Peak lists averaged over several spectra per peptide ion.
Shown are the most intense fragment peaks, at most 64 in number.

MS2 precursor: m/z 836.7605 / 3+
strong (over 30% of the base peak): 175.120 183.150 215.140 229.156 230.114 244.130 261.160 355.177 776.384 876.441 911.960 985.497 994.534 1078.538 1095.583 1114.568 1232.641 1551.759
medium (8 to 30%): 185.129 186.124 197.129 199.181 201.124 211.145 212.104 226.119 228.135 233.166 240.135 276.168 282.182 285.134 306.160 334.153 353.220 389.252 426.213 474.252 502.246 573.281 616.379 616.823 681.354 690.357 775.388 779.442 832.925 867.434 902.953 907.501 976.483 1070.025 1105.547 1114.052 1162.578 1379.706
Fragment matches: 985.497 -> y17²⁺ | 1095.583 -> y9 | 911.960 -> y16²⁺ | 355.177 -> int. PAW | 994.534 -> y8 | 1078.538 -> y18²⁺ | 876.441 -> y15²⁺ | 1232.641 -> y10 | 1114.568 -> y19²⁺ 13C | 175.120 -> y1 | 776.384 -> y13²⁺ | 1551.759 -> y13 | 183.150 -> int. LP-CO | 215.140 -> int. LT | 211.145 -> int. LP | 690.357 -> y11²⁺ | 1114.052 -> y19²⁺ | 1162.578 -> y20²⁺ | 185.129 -> b2 | 502.246 -> int. PAWF | 779.442 -> y6 | 1379.706 -> y11 | 573.281 -> int. PAWFA | 832.925 -> y14²⁺ | 389.252 -> y3 | 902.953 -> y16-H2O²⁺ | 201.124 -> int. SL | 616.823 -> y10²⁺ | 282.182 -> b3 | 1070.025 -> y18-NH3²⁺ | 867.434 -> y15-H2O²⁺ | 907.501 -> y7 | 775.388 -> y20³⁺ | 197.129 -> int. LT-H2O | 306.160 -> int. WF-CO | 681.354 -> y11-H2O²⁺ | 276.168 -> y2 | 1105.547 -> y19-NH3²⁺ | 616.379 -> y5 | 334.153 -> int. WF | 285.134 -> int. FH | 186.124 -> y3-H2O²⁺ | 353.220 -> b4 | 228.135 -> int. QV
Interpretation: ALPAWFASLGDFHTSQYQVLTR, 99%
Modifications: none
Formula: C117H170N30O32
Theoretical neutral mass: 2507.2597 Da
Explained intensity: 81%
From protein: Protein AmpE (ampE, P0AE14)
Protein's organism: Escherichia coli
Order not fixed by the main ion series: A1-L2, G10-D11, Q18-V19

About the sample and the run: The sample originates from Escherichia coli. Dissociation method: HCD.